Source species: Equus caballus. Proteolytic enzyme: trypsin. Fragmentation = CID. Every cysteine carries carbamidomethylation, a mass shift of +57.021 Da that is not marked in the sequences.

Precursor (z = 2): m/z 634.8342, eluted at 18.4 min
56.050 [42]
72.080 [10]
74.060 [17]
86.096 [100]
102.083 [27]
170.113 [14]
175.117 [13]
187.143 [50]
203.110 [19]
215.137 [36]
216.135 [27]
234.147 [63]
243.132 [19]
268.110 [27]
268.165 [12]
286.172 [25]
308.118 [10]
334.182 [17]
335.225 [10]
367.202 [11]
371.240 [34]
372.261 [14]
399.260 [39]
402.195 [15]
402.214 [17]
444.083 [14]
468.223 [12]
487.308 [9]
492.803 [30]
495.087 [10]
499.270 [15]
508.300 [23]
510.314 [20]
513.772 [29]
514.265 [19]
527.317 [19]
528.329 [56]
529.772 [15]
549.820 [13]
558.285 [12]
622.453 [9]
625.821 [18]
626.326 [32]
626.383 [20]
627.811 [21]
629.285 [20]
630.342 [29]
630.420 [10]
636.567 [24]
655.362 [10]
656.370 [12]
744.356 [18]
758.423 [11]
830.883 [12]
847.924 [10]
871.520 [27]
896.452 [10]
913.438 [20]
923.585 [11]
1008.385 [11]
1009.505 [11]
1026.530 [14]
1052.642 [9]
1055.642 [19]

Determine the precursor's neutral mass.
The neutral mass is 1267.654 Da, from (m/z − 1.00728) × 2.

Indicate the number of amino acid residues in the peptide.
10 amino acid residues.

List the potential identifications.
{"EILEEFHPVR": "99%"}

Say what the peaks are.
immonium L/I (86.096), a2 (215.137), y3 (371.240), precursor-NH3 2+ (626.326), y8 2+ (513.772), y4 (508.300), y7 (913.438), b2 (243.132), precursor-H2O 2+ (625.821), int(HPV) (334.182), y8 (1026.530), y1 (175.117), y8-NH3 (1009.505), y5 (655.362), immonium V (72.080)

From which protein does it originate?
NADH:ubiquinone oxidoreductase subunit C2 (NDUFC2, A0A5F5PYN9), residues 63 to 72.